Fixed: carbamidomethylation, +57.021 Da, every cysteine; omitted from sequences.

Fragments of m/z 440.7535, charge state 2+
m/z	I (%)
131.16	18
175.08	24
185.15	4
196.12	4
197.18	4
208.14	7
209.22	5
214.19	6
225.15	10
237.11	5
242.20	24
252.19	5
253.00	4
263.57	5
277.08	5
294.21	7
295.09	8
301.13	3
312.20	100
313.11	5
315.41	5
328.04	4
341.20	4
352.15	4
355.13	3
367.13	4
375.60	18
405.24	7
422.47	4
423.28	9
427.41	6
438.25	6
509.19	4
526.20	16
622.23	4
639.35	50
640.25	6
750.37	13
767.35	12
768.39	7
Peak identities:
175.08 y1
312.20 y2
526.20 y4
639.35 y5
767.35 y6
242.20 b2
355.13 b3
294.21 y2-H2O
295.09 y2-NH3
509.19 y4-NH3
622.23 y5-NH3
750.37 y6-NH3
225.15 b2-NH3
214.19 a2
640.25 y5 isotope
768.39 y6 isotope
ID: IQIVDHR (prob. 0.99)
Modified residues: none | Chemical formula: C38H65N13O11 | Calculated monoisotopic mass: 879.4926 Da | Bond coverage: 5 of 6 | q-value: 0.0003 | Protein match: Cupin type-1 domain-containing protein (LOC101258989, A0A3Q7IWI5) | Protein positions: 366-372 | Species: Solanum lycopersicum | Measured neutral mass: 879.492 Da

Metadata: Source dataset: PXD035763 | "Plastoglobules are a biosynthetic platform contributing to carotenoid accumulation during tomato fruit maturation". The specimen is from Solanum lycopersicum. Experimental condition: strain: Micro-Tom; material: fruit plastoglobules. Digestion protease: trypsin. Instrument = Orbitrap Exploris 480. The fragment scans are low resolution (about ±0.5 m/z).